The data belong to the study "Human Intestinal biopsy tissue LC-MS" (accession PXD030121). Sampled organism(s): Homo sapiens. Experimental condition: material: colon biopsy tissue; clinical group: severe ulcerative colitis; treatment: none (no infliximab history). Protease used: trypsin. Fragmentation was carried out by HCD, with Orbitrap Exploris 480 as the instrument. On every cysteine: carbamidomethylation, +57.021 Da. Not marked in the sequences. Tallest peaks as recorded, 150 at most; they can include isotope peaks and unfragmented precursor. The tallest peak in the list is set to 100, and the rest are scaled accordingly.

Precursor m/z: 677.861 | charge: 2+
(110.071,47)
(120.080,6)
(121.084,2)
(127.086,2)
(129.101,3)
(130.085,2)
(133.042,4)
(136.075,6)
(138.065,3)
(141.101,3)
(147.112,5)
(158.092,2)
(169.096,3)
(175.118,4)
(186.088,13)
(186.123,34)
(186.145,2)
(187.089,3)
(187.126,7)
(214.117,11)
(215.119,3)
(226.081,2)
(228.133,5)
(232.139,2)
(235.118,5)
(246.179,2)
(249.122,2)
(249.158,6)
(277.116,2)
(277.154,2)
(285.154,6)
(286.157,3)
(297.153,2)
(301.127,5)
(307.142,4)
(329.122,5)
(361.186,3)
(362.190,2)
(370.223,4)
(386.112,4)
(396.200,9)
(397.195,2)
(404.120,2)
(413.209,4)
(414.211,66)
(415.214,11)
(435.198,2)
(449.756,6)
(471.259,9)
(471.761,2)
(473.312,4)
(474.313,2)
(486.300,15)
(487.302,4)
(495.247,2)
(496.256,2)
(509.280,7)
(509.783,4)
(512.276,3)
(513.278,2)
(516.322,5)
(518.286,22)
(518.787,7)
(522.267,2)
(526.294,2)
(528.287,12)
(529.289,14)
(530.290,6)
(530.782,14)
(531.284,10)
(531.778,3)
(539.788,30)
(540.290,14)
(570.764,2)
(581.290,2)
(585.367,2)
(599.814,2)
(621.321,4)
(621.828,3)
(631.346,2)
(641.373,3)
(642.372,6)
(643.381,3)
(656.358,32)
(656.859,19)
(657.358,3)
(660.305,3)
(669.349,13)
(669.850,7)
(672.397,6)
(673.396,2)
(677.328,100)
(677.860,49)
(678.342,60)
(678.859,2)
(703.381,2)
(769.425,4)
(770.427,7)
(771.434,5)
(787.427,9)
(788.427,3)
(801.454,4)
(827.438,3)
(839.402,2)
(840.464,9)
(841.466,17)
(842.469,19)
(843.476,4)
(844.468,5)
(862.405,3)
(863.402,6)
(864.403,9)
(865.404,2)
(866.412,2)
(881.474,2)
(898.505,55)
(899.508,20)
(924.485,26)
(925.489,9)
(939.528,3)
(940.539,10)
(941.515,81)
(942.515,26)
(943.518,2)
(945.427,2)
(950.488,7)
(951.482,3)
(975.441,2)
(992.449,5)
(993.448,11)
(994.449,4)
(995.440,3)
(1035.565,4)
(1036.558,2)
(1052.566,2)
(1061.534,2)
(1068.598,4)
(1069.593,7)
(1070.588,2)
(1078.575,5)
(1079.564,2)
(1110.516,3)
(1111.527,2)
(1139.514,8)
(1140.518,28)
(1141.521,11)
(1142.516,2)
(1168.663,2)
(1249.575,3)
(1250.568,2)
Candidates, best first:
1) IYHPNVDK(carb)LGR (confidence 85%)
2) something else (confidence 15%)
Formula: C60H95N19O17; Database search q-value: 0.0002; From protein: Ubiquitin-conjugating enzyme E2 N (UBE2N, P61088); Residues: 75-85; Organism: Homo sapiens; Stretches of unproven order: N5-V6, K8-L9
Matched peaks: H immonium 110.07, Y immonium 136.08, y1-NH3 158.09, y1 175.12, y2 232.14, a2 249.16, b2 277.15, b3-H2O 396.20, b3 414.21, b3 iso1 415.21, y8 2+ 471.26, y8 2+ iso1 471.76, y4 516.32, y9-H2O 2+ 530.78, y9-H2O 2+ iso1 531.28, y9 2+ 539.79, y9 2+ iso1 540.29, y10 2+ 621.32, y10 2+ iso1 621.83, y5 631.35, precursor-NH3 2+ 669.35, precursor-NH3 2+ iso1 669.85, precursor 2+ 677.86, y7-NH3 827.44, b7 839.40, y7 844.47, y8-NH3 924.49, y8-NH3 iso1 925.49, y8 941.52, y8 iso1 942.52, y8 iso2 943.52, y9-NH3 1061.53, y9 1078.58